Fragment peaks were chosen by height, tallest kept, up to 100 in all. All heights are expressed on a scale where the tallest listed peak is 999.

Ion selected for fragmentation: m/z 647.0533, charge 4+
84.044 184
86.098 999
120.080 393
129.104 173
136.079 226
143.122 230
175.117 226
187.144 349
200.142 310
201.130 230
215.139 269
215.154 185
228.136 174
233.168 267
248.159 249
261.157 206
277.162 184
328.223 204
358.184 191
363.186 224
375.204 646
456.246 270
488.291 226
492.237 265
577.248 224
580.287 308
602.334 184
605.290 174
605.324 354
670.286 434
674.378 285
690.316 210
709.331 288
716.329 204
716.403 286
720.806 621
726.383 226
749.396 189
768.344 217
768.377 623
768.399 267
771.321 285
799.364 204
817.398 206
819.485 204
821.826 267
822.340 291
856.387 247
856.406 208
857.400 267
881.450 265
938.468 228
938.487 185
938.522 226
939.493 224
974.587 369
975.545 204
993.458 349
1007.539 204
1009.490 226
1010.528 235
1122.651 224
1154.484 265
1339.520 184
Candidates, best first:
- LFNILDVQTTTGEC[Carbamidomethyl]HFENYQR - 99%
Formula: C113H169N31O37S; Mass error: -6.8 ppm; Matched intensity: 38%; Protein: Integrin alpha-4 (ITGA4, P13612); Position in protein: 839-859; Species: Homo sapiens; Measured neutral mass: 2584.184 Da
Marked peaks:
86.098  imm(L/I)
375.204  b3
720.806  y11++
670.286  y10++
120.080  imm(F)
993.458  y7
580.287  y4
709.331  y5
716.403  b6
771.321  y12++
456.246  NILD internal
233.168  a2
856.387  y6
175.117  y1
488.291  b4
577.248  y8++
856.406  b15-H2O++
261.157  b2
84.044  imm(E-H2O)

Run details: Taxon: Homo sapiens. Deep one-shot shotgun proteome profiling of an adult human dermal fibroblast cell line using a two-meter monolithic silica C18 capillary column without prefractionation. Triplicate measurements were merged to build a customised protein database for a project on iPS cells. Digestion protease: trypsin. For these measurements the instrument was TripleTOF 5600.